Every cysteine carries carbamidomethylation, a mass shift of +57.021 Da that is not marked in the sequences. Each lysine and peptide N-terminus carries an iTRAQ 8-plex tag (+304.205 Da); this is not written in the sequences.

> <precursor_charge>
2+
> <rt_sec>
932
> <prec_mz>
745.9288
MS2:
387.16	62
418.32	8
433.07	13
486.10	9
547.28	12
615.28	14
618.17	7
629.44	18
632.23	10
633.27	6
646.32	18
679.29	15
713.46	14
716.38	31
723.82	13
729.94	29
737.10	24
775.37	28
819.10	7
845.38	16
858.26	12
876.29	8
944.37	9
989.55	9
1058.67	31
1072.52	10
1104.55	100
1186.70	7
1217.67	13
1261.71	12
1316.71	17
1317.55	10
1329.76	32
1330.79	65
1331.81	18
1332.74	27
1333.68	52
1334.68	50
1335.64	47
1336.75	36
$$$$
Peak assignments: 387.16 y3, 615.28 y5, 716.38 y6, 845.38 y7, 944.37 y8, 1058.67 y9, 433.07 b1, 547.28 b2, 646.32 b3, 775.37 b4, 876.29 b5, 989.55 b6, 1104.55 b7, 1217.67 b8, 1316.71 b9, 629.44 b3-NH3, 618.17 a3, 737.10 precursor-H2O++, 1317.55 b9 isotope
Matches:
1) QNVETLDIVR [very strong, 99%]
Modified residues: only the fixed ones
Molecular formula: C57[13C]7H111N18[15N]O21
Mass error: +1.6 ppm
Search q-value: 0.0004
Protein match: Aconitate hydratase, mitochondrial (ACO1, P19414)
Precursor neutral mass: 1489.843 Da

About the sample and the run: Sample source (organism): Saccharomyces cerevisiae. The study presents a quality control platform for isobaric-tag (TMTpro) quantification built on a Triple Knock-Out yeast digest standard, in which knockout channels reveal ratio compression from ion interference. Labelled standard digests are acquired with different acquisition methods to compare interference and instrument performance. Enzyme used for proteolysis: trypsin. Fragmentation type: CID. Low-resolution MS/MS; allow 0.5 m/z on fragment masses.